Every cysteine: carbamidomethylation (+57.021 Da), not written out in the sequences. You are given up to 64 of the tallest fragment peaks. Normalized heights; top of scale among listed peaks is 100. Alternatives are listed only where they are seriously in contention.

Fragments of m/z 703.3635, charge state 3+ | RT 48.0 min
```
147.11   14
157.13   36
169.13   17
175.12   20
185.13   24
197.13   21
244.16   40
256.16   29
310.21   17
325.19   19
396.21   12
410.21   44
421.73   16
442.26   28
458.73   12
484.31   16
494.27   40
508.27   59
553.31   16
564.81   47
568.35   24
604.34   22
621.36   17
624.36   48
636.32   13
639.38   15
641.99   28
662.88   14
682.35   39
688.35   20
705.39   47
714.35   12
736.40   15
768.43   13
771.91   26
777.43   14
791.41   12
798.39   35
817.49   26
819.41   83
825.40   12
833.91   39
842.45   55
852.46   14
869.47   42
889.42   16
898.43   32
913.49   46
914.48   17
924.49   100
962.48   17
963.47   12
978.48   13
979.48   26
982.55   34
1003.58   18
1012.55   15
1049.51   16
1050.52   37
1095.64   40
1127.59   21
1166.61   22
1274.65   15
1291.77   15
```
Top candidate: ALKEAGYTFDVAHTSQLTR
Estimated probability: 99%
Molecular formula: C93H146N26O30
Theoretical neutral mass: 2107.0698 Da
Matched intensity: 32%
Cleavages seen: 13 of 18
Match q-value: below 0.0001
Observed mass: 2107.069 Da
Marked peaks:
```
147.11   14 <n/a>
157.13   36 <a_2>
169.13   17 <n/a>
175.12   20 <y_1>
185.13   24 <b_2>
197.13   21 <n/a>
244.16   40 <n/a>
256.16   29 <n/a>
310.21   17 <n/a>
325.19   19 <n/a>
396.21   12 <n/a>
410.21   44 <n/a>
421.73   16 <y_7++>
442.26   28 <b_4>
458.73   12 <n/a>
484.31   16 <n/a>
494.27   40 <n/a>
508.27   59 <n/a>
553.31   16 <n/a>
564.81   47 <n/a>
568.35   24 <n/a>
604.34   22 <y_5>
621.36   17 <n/a>
624.36   48 <n/a>
636.32   13 <n/a>
639.38   15 <n/a>
641.99   28 <y_17+++>
662.88   14 <n/a>
682.35   39 <n/a>
688.35   20 <y_12++>
705.39   47 <y_6>
714.35   12 <n/a>
736.40   15 <n/a>
768.43   13 <n/a>
771.91   26 <n/a>
777.43   14 <n/a>
791.41   12 <n/a>
798.39   35 <y_14++>
817.49   26 <n/a>
819.41   83 <n/a>
825.40   12 <y_15-NH3++>
833.91   39 <y_15++>
842.45   55 <y_7>
852.46   14 <n/a>
869.47   42 <n/a>
889.42   16 <y_16-H2O++>
898.43   32 <y_16++>
913.49   46 <y_8>
914.48   17 <n/a>
924.49   100 <n/a>
962.48   17 <y_17++>
963.47   12 <n/a>
978.48   13 <n/a>
979.48   26 <n/a>
982.55   34 <n/a>
1003.58   18 <n/a>
1012.55   15 <y_9>
1049.51   16 <n/a>
1050.52   37 <n/a>
1095.64   40 <n/a>
1127.59   21 <y_10>
1166.61   22 <n/a>
1274.65   15 <y_11>
1291.77   15 <n/a>
```

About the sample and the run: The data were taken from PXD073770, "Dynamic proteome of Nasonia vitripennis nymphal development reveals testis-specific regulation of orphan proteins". Species of origin: Nasonia vitripennis. Protein cleavage by trypsin. For these measurements the instrument was Q Exactive HF.